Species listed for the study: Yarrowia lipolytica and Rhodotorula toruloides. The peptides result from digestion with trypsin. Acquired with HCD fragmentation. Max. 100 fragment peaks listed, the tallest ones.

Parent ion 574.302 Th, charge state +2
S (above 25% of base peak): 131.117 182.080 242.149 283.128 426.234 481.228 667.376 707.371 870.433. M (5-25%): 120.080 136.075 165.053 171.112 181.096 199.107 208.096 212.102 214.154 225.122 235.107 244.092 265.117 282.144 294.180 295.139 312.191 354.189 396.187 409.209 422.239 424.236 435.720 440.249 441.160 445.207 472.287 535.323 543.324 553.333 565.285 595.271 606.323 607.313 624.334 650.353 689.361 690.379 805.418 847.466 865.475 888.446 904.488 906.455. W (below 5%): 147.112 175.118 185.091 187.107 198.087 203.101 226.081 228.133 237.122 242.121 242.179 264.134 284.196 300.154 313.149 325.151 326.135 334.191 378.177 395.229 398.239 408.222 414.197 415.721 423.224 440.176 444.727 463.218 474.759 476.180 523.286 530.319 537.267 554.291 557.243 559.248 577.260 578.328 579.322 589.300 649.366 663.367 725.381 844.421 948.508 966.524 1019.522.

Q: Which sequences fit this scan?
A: IQPTINPTTY
Match confidence: confident, 99%
Alternative assignments: none

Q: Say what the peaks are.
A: imm(Y) at 136.075 | int(PT-CO) at 171.112 | int(PT-H2O) at 181.096 | y1 at 182.080 | int(TT-H2O) at 185.091 | int(PT) at 199.107 | int(TT) at 203.101 | int(NP) at 212.102 | a2 at 214.154 | b2-NH3 at 225.122 | int(IN) at 228.133 | b2 at 242.149 | y2-H2O at 265.117 | int(PTT-H2O) at 282.144 | y2 at 283.128 | int(PTI-H2O) at 294.180 | int(NPT-H2O) at 295.139 | int(PTT) at 300.154 | int(PTI) at 312.191 | int(NPT) at 313.149 | int(NPTT) at 414.197 | b4-H2O at 422.239 | b4-NH3 at 423.224 | int(PTIN) at 426.234 | b4 at 440.249 | y4-H2O at 463.218 | y4 at 481.228 | int(PTINP) at 523.286 | b5-H2O at 535.323 | b5 at 553.333 | y5-H2O at 577.260 | y5 at 595.271 | int(PTINPT) at 624.334 | b6-H2O at 649.366 | b6-NH3 at 650.353 | b6 at 667.376 | b8-H2O at 847.466 | b8 at 865.475 | y8-H2O at 888.446 | y8 at 906.455 | b9-H2O at 948.508 | b9 at 966.524

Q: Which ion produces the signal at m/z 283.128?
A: Peak m/z 283.128 -> y2: the last 2 residues (TY), charge 1+.